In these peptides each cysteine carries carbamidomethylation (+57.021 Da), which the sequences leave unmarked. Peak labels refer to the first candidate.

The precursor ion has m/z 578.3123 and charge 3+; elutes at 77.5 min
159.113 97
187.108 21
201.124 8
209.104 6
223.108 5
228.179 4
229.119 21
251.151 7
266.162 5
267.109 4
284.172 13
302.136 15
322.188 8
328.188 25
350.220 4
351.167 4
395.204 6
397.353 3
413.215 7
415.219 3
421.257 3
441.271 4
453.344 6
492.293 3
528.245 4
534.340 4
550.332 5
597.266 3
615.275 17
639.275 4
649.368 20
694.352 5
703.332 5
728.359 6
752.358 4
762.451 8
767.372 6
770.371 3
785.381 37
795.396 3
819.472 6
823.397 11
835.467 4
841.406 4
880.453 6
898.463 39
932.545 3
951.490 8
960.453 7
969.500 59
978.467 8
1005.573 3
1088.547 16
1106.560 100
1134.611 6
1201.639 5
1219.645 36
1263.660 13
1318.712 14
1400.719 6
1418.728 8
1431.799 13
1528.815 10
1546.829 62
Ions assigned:
284.172 → y2
413.215 → y3
528.245 → y4
615.275 → y5
728.359 → y6
785.381 → y7
898.463 → y8
969.500 → y9
1106.560 → y10
1219.645 → y11
1318.712 → y12
1431.799 → y13
1546.829 → y14
187.108 → b2
302.136 → b3
415.219 → b4
835.467 → b8
1005.573 → b10
266.162 → y2-H2O
395.204 → y3-H2O
597.266 → y5-H2O
767.372 → y7-H2O
880.453 → y8-H2O
951.490 → y9-H2O
1088.547 → y10-H2O
1201.639 → y11-H2O
1528.815 → y14-H2O
159.113 → a2
201.124 → internal-IS
209.104 → internal-HA
229.119 → internal-DL
251.151 → internal-IH
267.109 → internal-EH
322.188 → internal-IHA
328.188 → internal-VDL
350.220 → internal-VIH
421.257 → internal-VIHA
441.271 → internal-DLVI
Matches:
1) SVDLVIHALGISDEHK | 99%
Modifications: none | Molecular formula: C76H125N21O25 | Matched intensity: 82% | Cleavages seen: 13 of 15

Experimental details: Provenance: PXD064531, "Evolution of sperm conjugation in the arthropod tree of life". Recorded for this sample: organism: Cuerna striata; material: spermatostyles (pooled from several males); extract: SDS-PAGE gel slice, in-gel tryptic digest; fraction: gel slice 4. The sample was digested using trypsin. Data were collected on Orbitrap Fusion Lumos.